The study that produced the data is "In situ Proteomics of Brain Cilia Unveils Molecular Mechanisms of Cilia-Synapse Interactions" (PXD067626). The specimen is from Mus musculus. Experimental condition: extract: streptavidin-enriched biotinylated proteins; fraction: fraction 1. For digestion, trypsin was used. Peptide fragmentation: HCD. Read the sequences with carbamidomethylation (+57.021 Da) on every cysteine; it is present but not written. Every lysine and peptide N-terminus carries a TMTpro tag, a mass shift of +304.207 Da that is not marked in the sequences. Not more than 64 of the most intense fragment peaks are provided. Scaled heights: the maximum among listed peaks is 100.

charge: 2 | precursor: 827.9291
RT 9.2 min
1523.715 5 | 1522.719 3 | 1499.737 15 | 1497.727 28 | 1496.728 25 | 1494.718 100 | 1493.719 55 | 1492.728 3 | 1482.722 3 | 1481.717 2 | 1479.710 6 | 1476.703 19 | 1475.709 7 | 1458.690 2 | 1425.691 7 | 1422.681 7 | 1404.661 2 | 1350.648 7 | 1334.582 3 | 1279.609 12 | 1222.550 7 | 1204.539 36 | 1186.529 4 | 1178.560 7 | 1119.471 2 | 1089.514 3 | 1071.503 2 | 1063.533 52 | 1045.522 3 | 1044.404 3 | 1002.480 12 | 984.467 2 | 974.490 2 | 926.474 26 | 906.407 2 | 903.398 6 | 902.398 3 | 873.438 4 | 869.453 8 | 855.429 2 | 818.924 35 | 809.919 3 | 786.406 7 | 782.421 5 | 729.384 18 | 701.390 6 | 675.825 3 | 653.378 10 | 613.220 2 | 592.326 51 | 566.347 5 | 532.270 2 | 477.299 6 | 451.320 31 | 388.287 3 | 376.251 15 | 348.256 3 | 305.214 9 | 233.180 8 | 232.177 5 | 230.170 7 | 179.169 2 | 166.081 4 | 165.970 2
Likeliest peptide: ATDHGSESDK
Certainty: almost certain
PTMs: only the fixed ones; Monoisotopic mass: 1653.8455 Da; Intensity explained: 51%; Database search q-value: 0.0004; Neutral mass: 1653.844 Da; Stretches of unproven order: none
Fragment matches:
1523.715 5 none | 1522.719 3 none | 1499.737 15 none | 1497.727 28 none | 1496.728 25 none | 1494.718 100 none | 1493.719 55 none | 1492.728 3 none | 1482.722 3 none | 1481.717 2 none | 1479.710 6 none | 1476.703 19 none | 1475.709 7 none | 1458.690 2 none | 1425.691 7 none | 1422.681 7 none | 1404.661 2 none | 1350.648 7 none | 1334.582 3 none | 1279.609 12 y9 | 1222.550 7 none | 1204.539 36 b9 | 1186.529 4 b9-H2O | 1178.560 7 y8 | 1119.471 2 none | 1089.514 3 b8 | 1071.503 2 b8-H2O | 1063.533 52 y7 | 1045.522 3 y7-H2O | 1044.404 3 none | 1002.480 12 b7 | 984.467 2 b7-H2O | 974.490 2 a7 | 926.474 26 y6 | 906.407 2 none | 903.398 6 none | 902.398 3 none | 873.438 4 b6 | 869.453 8 y5 | 855.429 2 b6-H2O | 818.924 35 parent-H2O^2 | 809.919 3 none | 786.406 7 b5 | 782.421 5 y4 | 729.384 18 b4 | 701.390 6 a4 | 675.825 3 none | 653.378 10 y3 | 613.220 2 none | 592.326 51 b3 | 566.347 5 y2 | 532.270 2 y7^2 | 477.299 6 b2 | 451.320 31 y1 | 388.287 3 none | 376.251 15 b1 | 348.256 3 a1 | 305.214 9 whole tag | 233.180 8 none | 232.177 5 none | 230.170 7 none | 179.169 2 none | 166.081 4 none | 165.970 2 none